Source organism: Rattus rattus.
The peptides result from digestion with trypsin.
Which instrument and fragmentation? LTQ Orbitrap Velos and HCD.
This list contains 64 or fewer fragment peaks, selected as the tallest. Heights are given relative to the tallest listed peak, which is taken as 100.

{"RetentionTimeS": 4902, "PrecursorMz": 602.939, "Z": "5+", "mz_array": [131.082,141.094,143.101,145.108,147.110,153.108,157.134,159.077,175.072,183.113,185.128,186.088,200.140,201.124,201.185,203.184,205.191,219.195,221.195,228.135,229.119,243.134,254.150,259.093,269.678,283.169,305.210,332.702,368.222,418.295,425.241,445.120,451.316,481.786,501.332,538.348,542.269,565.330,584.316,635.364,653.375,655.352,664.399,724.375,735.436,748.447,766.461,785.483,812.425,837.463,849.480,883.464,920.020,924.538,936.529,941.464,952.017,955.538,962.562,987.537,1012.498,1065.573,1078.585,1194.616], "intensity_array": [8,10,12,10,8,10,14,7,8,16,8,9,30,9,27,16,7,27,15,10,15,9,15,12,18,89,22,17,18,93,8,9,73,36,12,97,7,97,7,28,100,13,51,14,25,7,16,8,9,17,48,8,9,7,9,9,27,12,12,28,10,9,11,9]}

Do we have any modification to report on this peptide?
Yes. Present: an iTRAQ 8-plex tag on the N-terminus, oxidation on M2 and an iTRAQ 8-plex tag on K22.

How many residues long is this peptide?
The peptide has 22 residues.

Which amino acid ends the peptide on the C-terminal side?
K, lysine.

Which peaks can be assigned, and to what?
451.316 → y1
538.348 → y2
269.678 → y2(2+)
653.375 → y3
766.461 → y4
924.538 → y6
418.295 → b1
565.330 → b2
664.399 → b3
735.436 → b4
849.480 → b5
962.562 → b6
952.017 → b14(2+)
987.537 → b15(2+)
635.364 → y3-18
748.447 → y4-18
501.332 → b2-64
785.483 → b5-64
1078.585 → b17-18(2+)
131.082 → internal SA-28
157.134 → internal AL-28
159.077 → internal SA
183.113 → internal LS-18
185.128 → internal AL
186.088 → internal AN
200.140 → internal NI-28
201.124 → internal LS
228.135 → internal NI
229.119 → internal EV
243.134 → internal IE
259.093 → internal EE
305.210 → intact tag

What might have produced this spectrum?
[+304.2054]-IM[+15.9949]VANIEEVLQRGEALSALDSK[+304.2054]
Confidence: 99%

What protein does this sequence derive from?
Vesicle-trafficking protein SEC22b (Sec22b, Q4KM74, Rattus norvegicus), residues 148 to 169.

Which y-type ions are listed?
y1, y2, y3, y4 and y6.